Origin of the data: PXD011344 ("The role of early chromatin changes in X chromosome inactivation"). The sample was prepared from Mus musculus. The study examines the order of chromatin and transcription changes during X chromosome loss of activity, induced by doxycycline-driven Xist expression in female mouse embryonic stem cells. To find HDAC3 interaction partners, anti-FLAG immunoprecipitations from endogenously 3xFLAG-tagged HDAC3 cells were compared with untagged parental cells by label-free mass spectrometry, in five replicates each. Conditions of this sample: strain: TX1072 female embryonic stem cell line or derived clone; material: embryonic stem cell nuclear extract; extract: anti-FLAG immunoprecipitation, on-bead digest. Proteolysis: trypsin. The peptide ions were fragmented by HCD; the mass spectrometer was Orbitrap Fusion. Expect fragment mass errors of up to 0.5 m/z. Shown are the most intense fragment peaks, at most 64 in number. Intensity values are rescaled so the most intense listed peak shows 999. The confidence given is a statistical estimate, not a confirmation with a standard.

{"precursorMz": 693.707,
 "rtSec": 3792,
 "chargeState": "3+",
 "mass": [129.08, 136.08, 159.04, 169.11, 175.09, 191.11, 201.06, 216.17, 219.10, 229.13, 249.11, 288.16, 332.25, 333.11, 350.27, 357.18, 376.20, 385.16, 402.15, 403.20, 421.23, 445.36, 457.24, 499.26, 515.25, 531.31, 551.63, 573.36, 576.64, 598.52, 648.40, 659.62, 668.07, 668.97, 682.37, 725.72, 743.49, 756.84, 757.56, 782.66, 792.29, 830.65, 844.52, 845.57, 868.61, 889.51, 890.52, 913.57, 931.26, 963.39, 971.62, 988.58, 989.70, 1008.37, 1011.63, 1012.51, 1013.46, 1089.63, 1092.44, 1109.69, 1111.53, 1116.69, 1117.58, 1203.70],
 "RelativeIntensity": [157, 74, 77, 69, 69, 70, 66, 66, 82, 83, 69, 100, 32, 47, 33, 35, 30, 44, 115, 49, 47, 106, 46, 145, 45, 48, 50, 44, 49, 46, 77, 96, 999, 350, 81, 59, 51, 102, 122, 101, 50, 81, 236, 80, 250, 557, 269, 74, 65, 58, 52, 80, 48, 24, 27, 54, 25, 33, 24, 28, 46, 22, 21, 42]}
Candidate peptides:
1. M[Oxidation]ANSFPVLSKVPGYGLQVR	confident, 99%
PTMs: oxidation on M1
Molecular formula: C94H151N25O26S
Theoretical neutral mass: 2078.0983 Da
Share of listed intensity explained: 32%
Cleavages seen: 9 of 18
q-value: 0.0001
Protein: Pre-mRNA-splicing factor CWC25 homolog (Cwc25, Q9DBF7)
Location: 214-232
Organism: Mus musculus
Measured neutral mass: 2078.099 Da
Stretches of unproven order: M1-A2, S4-F5, P6-L8, P12-G15, L16-V18
Identified fragments:
889.51,y8
890.52,y8 isotope
445.36,y8++
756.84,y14++
782.66,b15++
219.10,b2
830.65,y15++ or b16-H2O++
988.58,y9
136.08,imm. Y
191.11,a2
175.09,y1
201.06,b2-H2O
931.26,y17++
963.39,b9
989.70,y9 isotope
333.11,b3
515.25,y4
1203.70,y11
1116.69,y10